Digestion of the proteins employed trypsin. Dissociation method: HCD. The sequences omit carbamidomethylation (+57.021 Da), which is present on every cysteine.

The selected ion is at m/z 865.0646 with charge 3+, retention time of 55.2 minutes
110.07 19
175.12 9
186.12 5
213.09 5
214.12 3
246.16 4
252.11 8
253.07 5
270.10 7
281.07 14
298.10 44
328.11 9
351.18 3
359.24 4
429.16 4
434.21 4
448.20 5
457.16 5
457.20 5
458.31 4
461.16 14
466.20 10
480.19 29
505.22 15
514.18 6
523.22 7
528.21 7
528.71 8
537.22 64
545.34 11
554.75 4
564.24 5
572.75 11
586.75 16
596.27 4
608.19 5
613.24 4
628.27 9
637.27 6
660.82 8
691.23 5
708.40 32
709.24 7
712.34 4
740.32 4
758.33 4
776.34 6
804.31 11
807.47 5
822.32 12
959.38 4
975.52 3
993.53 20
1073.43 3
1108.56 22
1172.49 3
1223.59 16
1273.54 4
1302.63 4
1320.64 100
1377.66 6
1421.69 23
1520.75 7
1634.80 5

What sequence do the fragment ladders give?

The neutral mass calculated from the precursor m/z 865.0646 and charge 3+ is 2592.172 Da.

y ladder from the C-terminus, baseline water + proton = 19.018:
y1 175.12: +156.10 = R
y2 246.16: +71.04 = A
y3 359.24: +113.08 = L/I
y4 458.31: +99.07 = V
y5 545.34: +87.03 = S
y6 708.40: +163.06 = Y
y7 807.47: +99.07 = V
y? 993.53: +186.06 = perhaps W, or A + D, or E + G (order unknown)
y? 1108.56: +115.03 = D
y? 1223.59: +115.03 = D
y? 1320.64: +97.05 = P
y? 1421.69: +101.05 = T
y? 1520.75: +99.06 = V
y? 1634.80: +114.05 = N
Gap from the last y ion to MH+: 958.38 = unidentified residues

Beginning at a proton (1.007), read the b ions from the N-terminus:
b2 298.10: +297.09 = perhaps C(+57.02) + H (order unknown)
b3 461.16: +163.06 = Y
b4 608.19: +147.03 = M(+15.99)
b5 709.24: +101.05 = T
b6 822.32: +113.08 = L/I
b7 959.38: +137.06 = H
b8 1073.43: +114.05 = N
b9 1172.49: +99.06 = V
b10 1273.54: +101.05 = T

The steps fix <gap 297.09>YM(ox)TLHNVTPDD<gap 186.06>VYSVLAR, where a mass stands for residues that they leave open. Leu and Ile weigh the same, so both are written L.

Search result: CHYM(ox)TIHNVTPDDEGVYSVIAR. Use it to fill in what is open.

C(cam)H weighs 297.090, for the gap of 297.09.
EG weighs 186.064, for the gap of 186.06.
Whole peptide: calculated 2592.174 Da, measured 2592.172.

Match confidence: high
Fragment ions: 110.07 is H immonium; 175.12 is y1; 186.12 is int(NV-CO); 213.09 is int(PD); 214.12 is int(NV); 246.16 is y2; 252.11 is int(HN); 270.10 is a2; 298.10 is b2; 328.11 is int(PDD); 351.18 is int(HNV); 359.24 is y3; 429.16 is int(TPDD); 457.16 is int(PDDE); 458.31 is y4; 461.16 is b3; 480.19 is b7++; 514.18 is int(PDDEG); 528.21 is b8-H2O++; 528.71 is b8-NH3++; 537.22 is b8++; 545.34 is y5; 586.75 is b9++; 608.19 is b4; 613.24 is int(PDDEGV); 628.27 is b10-H2O++; 637.27 is b10++; 660.82 is y12++; 691.23 is b5-H2O; 708.40 is y6; 709.24 is b5; 758.33 is b6-CH4SO; 804.31 is b6-H2O; 807.47 is y7; 822.32 is b6; 959.38 is b7; 975.52 is y9-H2O; 993.53 is y9; 1073.43 is b8; 1108.56 is y10; 1172.49 is b9; 1223.59 is y11; 1273.54 is b10; 1302.63 is y12-H2O; 1320.64 is y12; 1421.69 is y13; 1520.75 is y14; 1634.80 is y15